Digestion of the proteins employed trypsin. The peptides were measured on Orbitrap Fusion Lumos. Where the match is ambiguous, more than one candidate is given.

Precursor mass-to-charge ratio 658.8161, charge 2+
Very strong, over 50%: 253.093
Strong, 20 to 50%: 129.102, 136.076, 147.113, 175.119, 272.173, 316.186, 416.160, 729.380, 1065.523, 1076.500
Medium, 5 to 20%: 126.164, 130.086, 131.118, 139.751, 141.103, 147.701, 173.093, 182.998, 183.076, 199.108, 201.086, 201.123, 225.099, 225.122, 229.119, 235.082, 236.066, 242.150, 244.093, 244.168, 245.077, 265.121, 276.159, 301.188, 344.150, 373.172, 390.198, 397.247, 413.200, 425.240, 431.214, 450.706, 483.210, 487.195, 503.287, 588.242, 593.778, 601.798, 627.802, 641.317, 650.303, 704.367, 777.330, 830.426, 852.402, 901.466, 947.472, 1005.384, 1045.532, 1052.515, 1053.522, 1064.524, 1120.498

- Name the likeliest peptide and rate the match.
  1. N(+0.98)HYATPEINEK (strong, 95%)

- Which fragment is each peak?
  b2	253.09
y6	729.38
y1-H2O	129.10
b3	416.16
y1	147.11
imm(Y)	136.08
y9 isotope	1065.52
y8	901.47
y9	1064.52
y3	390.20
a2	225.10
internal-TP	199.11
b2-H2O	235.08
b4	487.20
y4	503.29
y7	830.43
y3-NH3	373.17
y1-NH3	130.09
b5	588.24
precursor-NH3++	650.30
b2-NH3	236.07
internal-NE	244.09
y2	276.16
internal-AT	173.09

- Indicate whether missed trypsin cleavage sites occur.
  No missed cleavages.

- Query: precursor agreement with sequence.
  The expected m/z is 658.8095, making the error +10.0 ppm.